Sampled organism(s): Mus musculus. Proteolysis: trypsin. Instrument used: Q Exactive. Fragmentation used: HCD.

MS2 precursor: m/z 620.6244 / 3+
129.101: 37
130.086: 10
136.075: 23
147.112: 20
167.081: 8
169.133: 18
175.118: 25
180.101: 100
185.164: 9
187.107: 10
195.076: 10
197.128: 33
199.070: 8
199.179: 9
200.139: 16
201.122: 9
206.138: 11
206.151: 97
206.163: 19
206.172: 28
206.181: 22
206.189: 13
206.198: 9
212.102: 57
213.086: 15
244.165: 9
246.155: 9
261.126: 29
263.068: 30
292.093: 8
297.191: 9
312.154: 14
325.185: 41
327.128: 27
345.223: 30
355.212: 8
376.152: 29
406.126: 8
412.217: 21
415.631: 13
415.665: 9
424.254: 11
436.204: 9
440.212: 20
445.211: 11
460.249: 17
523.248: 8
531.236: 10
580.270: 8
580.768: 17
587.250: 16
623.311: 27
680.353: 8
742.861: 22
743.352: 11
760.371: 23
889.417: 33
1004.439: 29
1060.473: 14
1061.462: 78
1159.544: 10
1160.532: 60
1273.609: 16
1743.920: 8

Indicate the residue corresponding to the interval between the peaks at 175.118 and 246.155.
The observed gap, 71.037, agrees with the residue mass of alanine (A), 71.037.

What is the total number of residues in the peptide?
16 residues in total.

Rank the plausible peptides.
IM[+15.9949]DPNIVGN[+0.9840]EHYDVAR
P(correct): 0.99
Other candidates: -

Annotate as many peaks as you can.
  175.118 y1+
  246.155 y2+
  345.223 y3+
  460.249 y4+
  623.311 y5+
  760.371 y6+
  889.417 y7+
  445.211 y7++
  1004.439 y8+
  1061.462 y9+
  531.236 y9++
  1160.532 y10+
  580.768 y10++
  1273.609 y11+
  742.861 y13++
  261.126 b2+
  376.152 b3+
  587.250 b5+
  743.352 y6-NH3+
  436.204 y7-H2O++
  197.128 b2-CH4SO+
  312.154 b3-CH4SO+
  523.248 b5-CH4SO+
  325.185 internal-PNI
  327.128 internal-DPN
  424.254 internal-PNIV
  440.212 internal-DPNI
  136.075 Imm-Y

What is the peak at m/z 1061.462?
Identity of m/z 1061.462: y9+ - the last 9 residues (GNEHYDVAR), charge 1+.

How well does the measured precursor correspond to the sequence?
By calculation the m/z is 620.6246, which means an error of -0.3 ppm.

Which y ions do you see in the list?
y1, y2, y3, y4, y5, y6, y7, y8, y9, y10, y11 and y13.